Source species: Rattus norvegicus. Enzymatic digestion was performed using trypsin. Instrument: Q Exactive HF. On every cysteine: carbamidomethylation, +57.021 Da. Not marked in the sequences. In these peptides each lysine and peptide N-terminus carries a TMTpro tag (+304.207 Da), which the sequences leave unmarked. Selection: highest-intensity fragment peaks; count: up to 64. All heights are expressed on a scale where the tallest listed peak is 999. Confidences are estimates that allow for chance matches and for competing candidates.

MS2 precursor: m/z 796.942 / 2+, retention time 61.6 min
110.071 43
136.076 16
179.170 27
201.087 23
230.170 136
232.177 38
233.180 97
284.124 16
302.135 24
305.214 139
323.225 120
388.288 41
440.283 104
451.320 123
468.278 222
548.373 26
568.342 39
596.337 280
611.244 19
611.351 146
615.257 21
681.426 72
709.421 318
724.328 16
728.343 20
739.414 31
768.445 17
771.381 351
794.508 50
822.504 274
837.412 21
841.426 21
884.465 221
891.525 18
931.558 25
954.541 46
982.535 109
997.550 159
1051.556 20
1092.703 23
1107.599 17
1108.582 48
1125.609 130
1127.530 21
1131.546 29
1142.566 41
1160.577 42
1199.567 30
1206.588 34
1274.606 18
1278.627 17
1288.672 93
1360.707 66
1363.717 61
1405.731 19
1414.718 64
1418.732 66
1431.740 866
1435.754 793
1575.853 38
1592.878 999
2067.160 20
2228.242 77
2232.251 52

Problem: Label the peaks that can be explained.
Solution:
mz,ion
451.32,y1
611.35,y2
771.38,y3
884.47,y4
997.55,y5
1125.61,y6
468.28,b1
596.34,b2
709.42,b3
822.50,b4
982.54,b5
1142.57,b6
1108.58,y6-NH3
440.28,a1
568.34,a2
681.43,a3
794.51,a4
954.54,a5
1592.88,p
136.08,immonium Y
305.21,tag ion

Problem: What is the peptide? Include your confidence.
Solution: YQLLCCK
Assignment confidence: 0.99
Next best: none

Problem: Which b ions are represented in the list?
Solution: b1, b2, b3, b4, b5 and b6.

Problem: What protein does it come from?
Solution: Tubulin-specific chaperone E (Tbce, Q5FVQ9), residues 415 to 421 (other genes whose proteins hold it: 1).

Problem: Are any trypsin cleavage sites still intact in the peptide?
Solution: None were missed.